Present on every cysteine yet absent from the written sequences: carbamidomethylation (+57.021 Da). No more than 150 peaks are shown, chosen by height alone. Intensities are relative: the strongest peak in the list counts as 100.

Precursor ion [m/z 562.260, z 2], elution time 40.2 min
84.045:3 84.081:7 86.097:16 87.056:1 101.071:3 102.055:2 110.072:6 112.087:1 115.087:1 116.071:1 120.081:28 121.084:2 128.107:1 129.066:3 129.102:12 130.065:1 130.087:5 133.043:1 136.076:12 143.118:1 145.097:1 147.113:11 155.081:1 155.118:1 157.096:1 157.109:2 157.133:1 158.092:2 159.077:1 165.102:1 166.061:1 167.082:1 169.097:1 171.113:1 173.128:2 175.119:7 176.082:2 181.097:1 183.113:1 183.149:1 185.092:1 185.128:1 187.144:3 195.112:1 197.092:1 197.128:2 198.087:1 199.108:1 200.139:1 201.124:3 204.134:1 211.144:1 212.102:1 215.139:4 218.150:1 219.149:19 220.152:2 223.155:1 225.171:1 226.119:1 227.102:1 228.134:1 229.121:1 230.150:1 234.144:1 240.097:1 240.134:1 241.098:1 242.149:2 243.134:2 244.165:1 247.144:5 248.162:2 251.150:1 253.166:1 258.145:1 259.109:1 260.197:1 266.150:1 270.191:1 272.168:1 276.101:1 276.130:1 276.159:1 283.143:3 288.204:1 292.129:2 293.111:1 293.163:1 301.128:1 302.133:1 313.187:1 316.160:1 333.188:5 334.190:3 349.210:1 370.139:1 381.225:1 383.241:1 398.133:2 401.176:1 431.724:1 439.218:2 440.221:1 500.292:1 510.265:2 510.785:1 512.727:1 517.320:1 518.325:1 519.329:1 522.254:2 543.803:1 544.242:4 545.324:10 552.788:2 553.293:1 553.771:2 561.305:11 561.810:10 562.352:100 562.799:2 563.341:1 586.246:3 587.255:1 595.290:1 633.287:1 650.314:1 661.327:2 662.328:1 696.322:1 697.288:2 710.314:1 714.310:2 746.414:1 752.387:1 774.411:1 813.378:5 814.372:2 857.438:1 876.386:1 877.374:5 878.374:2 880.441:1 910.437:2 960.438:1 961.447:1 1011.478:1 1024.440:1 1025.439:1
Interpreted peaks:
imm E-H2O 84.05
imm K-NH3 84.08
imm Q 101.07
imm E 102.06
imm F 120.08
imm F 13C 121.08
y(1)-H2O 129.10
y(1)-NH3 130.09
imm Y 136.08
y(1) 147.11
a(2) 219.15
a(2) 13C 220.15
b(2) 247.14
y(2)-H2O 258.15
y(3) 439.22
y(3) 13C 440.22
y(7)++ 512.73
y(4)-CH4SO 522.25
y(4) 586.25
y(4) 13C 587.26
y(5)-CH4SO 650.31
y(5)-NH3 697.29
y(5) 714.31
y(6)-CH4SO 813.38
y(6) 877.37
y(6) 13C 878.37
y(7)-CH4SO 960.44
y(7)-CH4SO 13C 961.45
y(7) 1024.44
y(7) 13C 1025.44
Ranking:
* VFYQM(ox)YEK, probability 99%
Modifications: oxidation on M5; Calculated mass: 1122.5056 Da; Bonds covered: 6 of 7; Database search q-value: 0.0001; Protein: Isoleucine--tRNA ligase, mitochondrial (Iars2, Q8BIJ6); Location: 226-233
Looks chimeric with: REDLFITTK, charge 2, m/z 561.81; its peaks: y(2) 248.16, y(3) 349.21, b(3) 401.18, b(5) 661.33, b(6) 774.41

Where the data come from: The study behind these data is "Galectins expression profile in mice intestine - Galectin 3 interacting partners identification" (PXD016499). Taxon: Mus musculus. enzyme=trypsin. The method of fragmentation was HCD.